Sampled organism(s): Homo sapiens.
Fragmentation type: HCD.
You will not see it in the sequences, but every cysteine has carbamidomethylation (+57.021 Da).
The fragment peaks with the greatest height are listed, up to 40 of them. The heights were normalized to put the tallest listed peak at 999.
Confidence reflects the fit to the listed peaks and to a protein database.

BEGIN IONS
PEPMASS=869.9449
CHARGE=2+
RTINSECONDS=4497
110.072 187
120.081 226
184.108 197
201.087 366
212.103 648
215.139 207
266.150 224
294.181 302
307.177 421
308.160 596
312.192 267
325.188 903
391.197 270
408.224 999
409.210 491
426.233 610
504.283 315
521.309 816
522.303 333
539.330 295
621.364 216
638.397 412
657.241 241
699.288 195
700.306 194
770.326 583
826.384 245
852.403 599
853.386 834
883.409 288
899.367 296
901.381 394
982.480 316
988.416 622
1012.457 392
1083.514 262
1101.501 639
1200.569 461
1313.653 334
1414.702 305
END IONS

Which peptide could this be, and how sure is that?
NPLTLVISGSGHCALEA
P(correct): 99%

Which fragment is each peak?
700.306 y6+; 901.381 y9+; 988.416 y10+; 1101.501 y11+; 1200.569 y12+; 1313.653 y13+; 1414.702 y14+; 212.103 b2+; 325.188 b3+; 426.233 b4+; 201.087 y2-H2O+; 307.177 b3-H2O+; 308.160 b3-NH3+; 408.224 b4-H2O+; 409.210 b4-NH3+; 521.309 b5-H2O+; 621.364 b6-NH3+; 184.108 a2+; 215.139 LT internal; 294.181 PLT-H2O internal; 312.192 PLT internal; 110.072 H immonium

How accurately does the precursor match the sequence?
The expected m/z is 869.9433, making the error +1.9 ppm.

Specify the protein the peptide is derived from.
Alanine--glyoxylate aminotransferase (AGXT, P21549), residues 72 to 88.

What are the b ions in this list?
b2, b3 and b4.